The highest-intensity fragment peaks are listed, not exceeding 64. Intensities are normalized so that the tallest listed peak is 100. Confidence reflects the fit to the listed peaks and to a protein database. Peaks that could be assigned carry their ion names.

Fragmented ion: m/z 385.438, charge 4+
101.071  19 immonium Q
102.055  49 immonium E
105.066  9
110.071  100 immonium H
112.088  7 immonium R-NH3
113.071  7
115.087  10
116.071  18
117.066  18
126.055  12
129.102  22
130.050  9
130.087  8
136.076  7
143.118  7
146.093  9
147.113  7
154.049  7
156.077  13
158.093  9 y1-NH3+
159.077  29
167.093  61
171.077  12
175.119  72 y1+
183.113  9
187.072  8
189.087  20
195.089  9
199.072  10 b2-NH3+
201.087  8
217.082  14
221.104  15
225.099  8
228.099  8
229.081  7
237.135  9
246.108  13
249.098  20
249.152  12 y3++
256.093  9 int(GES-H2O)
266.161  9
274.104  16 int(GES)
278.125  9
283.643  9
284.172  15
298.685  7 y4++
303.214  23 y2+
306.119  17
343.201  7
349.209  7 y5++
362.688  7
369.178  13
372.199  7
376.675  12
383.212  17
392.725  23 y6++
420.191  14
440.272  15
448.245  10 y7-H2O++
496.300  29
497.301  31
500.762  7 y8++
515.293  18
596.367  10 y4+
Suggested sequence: SQHGESESTVH[+57.0215]KR, 0.75; else something unlisted, 0.25
Measured neutral mass: 1537.723 Da

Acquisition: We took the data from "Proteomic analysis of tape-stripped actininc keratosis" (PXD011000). Sample: Homo sapiens. The study evaluates tape stripping of the stratum corneum as a non-invasive way to profile the skin proteome in actinic keratosis. Tape strips from lesional and normal skin of five patients were analysed by label-free LC-MS/MS, each in two technical replicate injections. Experimental condition: material: skin stratum corneum (tape strip); clinical group: normal skin. Digestion: trypsin. MS2 spectra: HCD, acquired on Q Exactive.